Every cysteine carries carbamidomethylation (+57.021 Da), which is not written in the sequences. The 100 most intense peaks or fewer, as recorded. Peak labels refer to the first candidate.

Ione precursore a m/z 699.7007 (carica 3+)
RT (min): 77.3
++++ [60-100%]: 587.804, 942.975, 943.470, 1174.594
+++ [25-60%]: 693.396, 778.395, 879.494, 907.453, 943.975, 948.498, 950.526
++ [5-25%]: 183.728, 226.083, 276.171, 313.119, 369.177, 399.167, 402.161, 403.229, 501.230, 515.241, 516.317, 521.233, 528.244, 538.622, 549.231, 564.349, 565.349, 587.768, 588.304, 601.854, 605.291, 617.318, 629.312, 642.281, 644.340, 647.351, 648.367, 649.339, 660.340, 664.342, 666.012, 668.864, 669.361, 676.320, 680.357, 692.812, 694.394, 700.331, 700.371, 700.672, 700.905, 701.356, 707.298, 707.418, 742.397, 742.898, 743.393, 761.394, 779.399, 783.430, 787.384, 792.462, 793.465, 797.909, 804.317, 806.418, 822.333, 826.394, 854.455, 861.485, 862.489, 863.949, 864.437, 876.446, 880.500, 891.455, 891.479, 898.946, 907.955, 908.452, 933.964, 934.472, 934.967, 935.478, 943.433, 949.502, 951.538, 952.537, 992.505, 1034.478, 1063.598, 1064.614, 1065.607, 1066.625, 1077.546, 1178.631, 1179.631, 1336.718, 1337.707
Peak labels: [(402.161, "internal-ASDQ"), (564.349, "y5"), (565.349, "y5+i"), (660.340, "y13-NH3(2+)"), (668.864, "y13(2+)"), (669.361, "y13(2+)+i"), (693.396, "y6"), (694.394, "y6+i"), (742.397, "y14(2+)"), (742.898, "y14(2+)+i"), (743.393, "y14(2+)+2i"), (761.394, "b7"), (792.462, "y7"), (793.465, "y7+i"), (797.909, "y15-NH3(2+)"), (806.418, "y15(2+)"), (861.485, "y8-H2O"), (862.489, "y8-H2O+i"), (863.949, "y16(2+)"), (879.494, "y8"), (880.500, "y8+i"), (898.946, "y17-NH3(2+)"), (907.453, "y17(2+)"), (907.955, "y17(2+)+i"), (908.452, "y17(2+)+2i"), (933.964, "y18-H2O(2+)"), (934.472, "y18-NH3(2+)"), (934.967, "y18-NH3(2+)+i"), (942.975, "y18(2+)"), (943.470, "y18(2+)+i"), (943.975, "y18(2+)+2i"), (950.526, "y9"), (951.538, "y9+i"), (952.537, "y9+2i"), (992.505, "y19(2+)"), (1034.478, "b10"), (1063.598, "y10"), (1178.631, "y11"), (1179.631, "y11+i"), (1336.718, "y13")]
Match: LVASDQFGTDLASVEAAFKK (confidence 99%)
Modifications: none | Elemental formula: C94H149N23O31 | Precursor mass error: +0.6 ppm | Share of listed intensity explained: 49% | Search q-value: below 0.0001 | Residues whose order the peaks leave open: G8-T9, A16-K20

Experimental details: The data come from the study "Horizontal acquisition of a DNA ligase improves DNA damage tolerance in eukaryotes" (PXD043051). Biological source: Adineta vaga. The sample: material: whole animal soluble protein extract. Proteins were cut into peptides with trypsin. The mass spectrometer used for acquisition was timsTOF Pro.